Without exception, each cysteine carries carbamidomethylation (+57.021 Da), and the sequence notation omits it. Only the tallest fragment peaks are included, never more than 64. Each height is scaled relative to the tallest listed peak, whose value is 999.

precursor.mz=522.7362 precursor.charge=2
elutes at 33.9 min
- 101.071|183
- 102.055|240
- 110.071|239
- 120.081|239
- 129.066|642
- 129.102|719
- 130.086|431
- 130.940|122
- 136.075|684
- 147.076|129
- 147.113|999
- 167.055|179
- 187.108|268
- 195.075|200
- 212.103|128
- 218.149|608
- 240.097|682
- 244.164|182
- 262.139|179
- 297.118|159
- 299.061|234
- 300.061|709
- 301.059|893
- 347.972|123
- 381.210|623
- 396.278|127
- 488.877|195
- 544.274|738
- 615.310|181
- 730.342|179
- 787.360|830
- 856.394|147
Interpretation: EQGN(deam)AYYAK
Estimated probability: 0.99
Other candidates: none in contention
Modified residues: deamidation on N4; Monoisotopic mass: 1043.4560 Da; Precursor error: +1.8 ppm; Intensity explained: 60%; Bonds covered: 7 of 8; Protein match: DnaJ homolog subfamily C member 7 (DNAJC7, Q99615); Residues: 33-41; Protein's organism: Homo sapiens
Annotation: y1 +K at 147.113; y2 +A at 218.149; y3 +Y at 381.210; y4 +Y at 544.274; y5 +A at 615.310; y6 +N(deam) at 730.342; y7 +G at 787.360; y1-H2O at 129.102; y1-NH3 at 130.086; b2-H2O at 240.097; b3-H2O at 297.118; a1 at 102.055; imm. Q at 101.071; imm. Y at 136.075

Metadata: Sample species: Homo sapiens. Experimental condition: material: colorectal tissue, microdissected cells (FFPE); clinical group: cancer. Proteins were digested with trypsin. Note that fragmentation was by HCD.